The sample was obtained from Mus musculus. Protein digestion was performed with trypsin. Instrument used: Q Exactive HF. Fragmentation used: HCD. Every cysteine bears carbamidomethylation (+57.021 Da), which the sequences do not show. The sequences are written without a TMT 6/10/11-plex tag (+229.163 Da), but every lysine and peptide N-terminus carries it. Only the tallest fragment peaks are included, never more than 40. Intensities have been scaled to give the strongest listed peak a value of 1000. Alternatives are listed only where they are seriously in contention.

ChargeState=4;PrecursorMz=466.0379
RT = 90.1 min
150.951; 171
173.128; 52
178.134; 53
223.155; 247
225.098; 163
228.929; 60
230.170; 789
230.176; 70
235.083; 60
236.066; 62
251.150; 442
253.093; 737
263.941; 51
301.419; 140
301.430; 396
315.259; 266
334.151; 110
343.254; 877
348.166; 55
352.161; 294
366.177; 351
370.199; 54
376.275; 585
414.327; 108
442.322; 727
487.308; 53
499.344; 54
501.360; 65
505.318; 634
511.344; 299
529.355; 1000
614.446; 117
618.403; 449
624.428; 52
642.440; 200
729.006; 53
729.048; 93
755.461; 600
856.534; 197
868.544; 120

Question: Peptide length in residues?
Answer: Its length is 12 residues.

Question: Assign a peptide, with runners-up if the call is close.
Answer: LVSLVDHLHLEK - confident

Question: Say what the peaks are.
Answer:
376.28 → y1 +K
505.32 → y2 +E
618.40 → y3 +L
755.46 → y4 +H
868.54 → y5 +L
343.25 → b1 +L
442.32 → b2 +V
529.36 → b3 +S
642.44 → b4 +L
856.53 → b6 +VD
487.31 → y2-H2O
511.34 → b3-H2O
624.43 → b4-H2O
315.26 → a1
414.33 → a2
501.36 → a3
614.45 → a4
223.16 → HL-CO internal
225.10 → DH-CO internal
251.15 → HL internal
253.09 → DH internal
352.16 → VDH internal
366.18 → DHL internal
230.17 → tag ion

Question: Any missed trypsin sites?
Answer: None were missed.